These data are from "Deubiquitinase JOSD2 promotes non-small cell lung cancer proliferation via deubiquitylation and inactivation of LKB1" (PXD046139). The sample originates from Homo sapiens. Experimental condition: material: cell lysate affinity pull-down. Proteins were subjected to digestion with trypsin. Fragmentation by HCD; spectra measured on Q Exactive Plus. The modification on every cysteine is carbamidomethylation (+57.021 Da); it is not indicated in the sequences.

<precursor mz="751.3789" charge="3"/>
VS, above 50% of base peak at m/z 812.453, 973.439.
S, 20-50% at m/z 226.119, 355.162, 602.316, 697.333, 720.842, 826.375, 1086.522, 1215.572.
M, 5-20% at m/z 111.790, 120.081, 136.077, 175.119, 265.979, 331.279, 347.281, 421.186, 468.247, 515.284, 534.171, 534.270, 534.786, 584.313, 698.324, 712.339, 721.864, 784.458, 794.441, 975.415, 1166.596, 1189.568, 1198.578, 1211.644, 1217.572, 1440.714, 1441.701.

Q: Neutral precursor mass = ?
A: 2251.115 Da, which is the difference m/z − 1.00728 multiplied by 3.

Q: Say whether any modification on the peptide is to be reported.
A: No.

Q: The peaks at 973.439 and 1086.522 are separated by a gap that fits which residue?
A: Spacing 113.083 -> leucine or isoleucine (L/I), residue mass 113.084.

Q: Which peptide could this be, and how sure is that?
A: KTEGVSPIPQEIFEYLMDR
Match probability: 99%

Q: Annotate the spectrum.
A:
175.119,y1 +R
421.186,y3 +MD
534.270,y4 +L
697.333,y5 +Y
826.375,y6 +E
973.439,y7 +F
1086.522,y8 +I
1215.572,y9 +E
720.842,y11++ +PQ
515.284,b5
602.316,b6 +S
812.453,b8 +PI
1166.596,b11 +PQE
712.339,y11-NH3++
584.313,b6-H2O
794.441,b8-H2O
784.458,a8
226.119,internal PQ
355.162,internal PQE
468.247,internal IPQE
120.081,immonium F
136.077,immonium Y

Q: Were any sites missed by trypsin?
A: The enzyme failed to cut after K1, giving a count of 1.

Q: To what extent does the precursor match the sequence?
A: Theory gives m/z 751.3804; the error is then -2.0 ppm.